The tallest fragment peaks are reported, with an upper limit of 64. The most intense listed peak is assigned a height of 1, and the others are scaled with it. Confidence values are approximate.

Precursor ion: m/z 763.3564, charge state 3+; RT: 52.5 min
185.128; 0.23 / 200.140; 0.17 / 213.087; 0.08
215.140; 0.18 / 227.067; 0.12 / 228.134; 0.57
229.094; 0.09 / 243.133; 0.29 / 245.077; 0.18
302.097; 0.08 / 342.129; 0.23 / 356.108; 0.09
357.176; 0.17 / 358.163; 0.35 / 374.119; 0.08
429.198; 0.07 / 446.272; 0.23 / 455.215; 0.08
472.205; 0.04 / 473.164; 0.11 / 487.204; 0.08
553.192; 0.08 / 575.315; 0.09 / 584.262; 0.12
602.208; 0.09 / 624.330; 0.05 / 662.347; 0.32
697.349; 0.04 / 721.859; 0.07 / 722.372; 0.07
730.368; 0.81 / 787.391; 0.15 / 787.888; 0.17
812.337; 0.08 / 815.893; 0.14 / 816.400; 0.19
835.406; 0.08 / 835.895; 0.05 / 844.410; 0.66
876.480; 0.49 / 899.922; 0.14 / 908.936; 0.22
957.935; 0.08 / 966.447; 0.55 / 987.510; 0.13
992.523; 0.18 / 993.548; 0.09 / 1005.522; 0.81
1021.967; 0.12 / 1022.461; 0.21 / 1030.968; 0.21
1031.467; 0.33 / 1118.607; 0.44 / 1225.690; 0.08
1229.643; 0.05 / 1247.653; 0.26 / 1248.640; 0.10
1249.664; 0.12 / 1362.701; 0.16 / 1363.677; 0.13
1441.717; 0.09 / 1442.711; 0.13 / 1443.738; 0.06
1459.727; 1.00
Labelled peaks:
446.272	y4
575.315	y5 +E
662.347	y6 +S
876.480	y8 +IT
1005.522	y9 +E
1118.607	y10 +I
1247.653	y11 +E
624.330	y11(2+)
1459.727	y13 +PD
730.368	y13(2+)
787.391	y14(2+) +N
815.893	y15(2+) +G
844.410	y16(2+) +G
908.936	y17(2+) +E
966.447	y18(2+) +D
1030.968	y19(2+) +E
228.134	b2 +(+43.01)-AI
357.176	b3 +E
472.205	b4 +D
987.510	y9-H2O
1229.643	y11-H2O
1441.717	y13-H2O
1442.711	y13-NH3
721.859	y13-NH3(2+)
835.406	y16-H2O(2+)
835.895	y16-NH3(2+)
899.922	y17-H2O(2+)
957.935	y18-NH3(2+)
1021.967	y19-H2O(2+)
1022.461	y19-NH3(2+)
200.140	a2
213.087	internal-PD
215.140	internal-IT
227.067	internal-ED-H2O
229.094	internal-GGN
243.133	internal-IE
245.077	internal-ED
302.097	internal-DEG
342.129	internal-PDE
356.108	internal-EDE-H2O
358.163	internal-IED
374.119	internal-EDE
455.215	internal-PDEI
487.204	internal-IEDE
787.888	y14(2+) isotope
816.400	y15(2+) isotope
1031.467	y19(2+) isotope
Matches: {"(+43.01)-AIEDEGGNPDEIEITSEGNKK": 0.99}
Mods: carbamylation on the N-terminus | Precursor mass error: +1.0 ppm | Matched intensity: 86% | Backbone bonds with an ion: 14 of 20 | Measured neutral mass: 2287.047 Da

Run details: The sample analysed here came from Homo sapiens. The sample: strain: U2OS; treatment: hydroxyurea; time: 2 h; extract: His10-SUMO-2 conjugate purification (denaturing). The protease used was trypsin. For these spectra the fragmentation method was HCD.